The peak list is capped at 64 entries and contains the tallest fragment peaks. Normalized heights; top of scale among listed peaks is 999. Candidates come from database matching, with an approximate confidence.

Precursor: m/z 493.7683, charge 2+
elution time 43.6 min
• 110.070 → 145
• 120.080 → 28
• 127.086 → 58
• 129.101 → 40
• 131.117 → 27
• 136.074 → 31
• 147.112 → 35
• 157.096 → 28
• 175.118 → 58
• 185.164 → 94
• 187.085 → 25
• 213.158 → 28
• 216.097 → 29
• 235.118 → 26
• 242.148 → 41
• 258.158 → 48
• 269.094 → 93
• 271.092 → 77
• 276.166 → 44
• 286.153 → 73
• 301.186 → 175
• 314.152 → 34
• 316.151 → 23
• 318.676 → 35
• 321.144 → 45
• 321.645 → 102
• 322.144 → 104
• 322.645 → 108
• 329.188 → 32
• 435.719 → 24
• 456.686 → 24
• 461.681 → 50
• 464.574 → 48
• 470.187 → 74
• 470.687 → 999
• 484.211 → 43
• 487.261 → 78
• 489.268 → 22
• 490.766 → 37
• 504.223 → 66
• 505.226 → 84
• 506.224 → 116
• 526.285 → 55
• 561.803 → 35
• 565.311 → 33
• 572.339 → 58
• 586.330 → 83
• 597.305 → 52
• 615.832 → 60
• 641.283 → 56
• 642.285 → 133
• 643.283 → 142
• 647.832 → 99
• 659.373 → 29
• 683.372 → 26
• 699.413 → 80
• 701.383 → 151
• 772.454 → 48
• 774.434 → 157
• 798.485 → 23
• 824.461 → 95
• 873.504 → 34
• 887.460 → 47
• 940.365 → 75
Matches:
1. VWETGIPGK: 90%
Mods: none | Chemical formula: C46H71N11O13 | Share of listed intensity explained: 14% | Observed mass: 985.522 Da
Peak labels: y(3) (301.186) | y(7) (701.383) | b(2) (286.153) | y(6) (572.339) | a(2) (258.158) | y(8) (887.460) | y(1)-H2O (129.101) | y(1) (147.112) | y(7)-H2O (683.372) | y(8)-NH3 2+ (435.719)

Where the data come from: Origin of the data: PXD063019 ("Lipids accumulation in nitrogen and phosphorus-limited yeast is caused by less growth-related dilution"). Organisms in this study: Yarrowia lipolytica and Rhodotorula toruloides. Recorded for this sample: strain: IFO0880; material: cells; method: label-free data-dependent acquisition, Orbitrap Fusion Lumos. Digested with trypsin. Peptides were fragmented with HCD.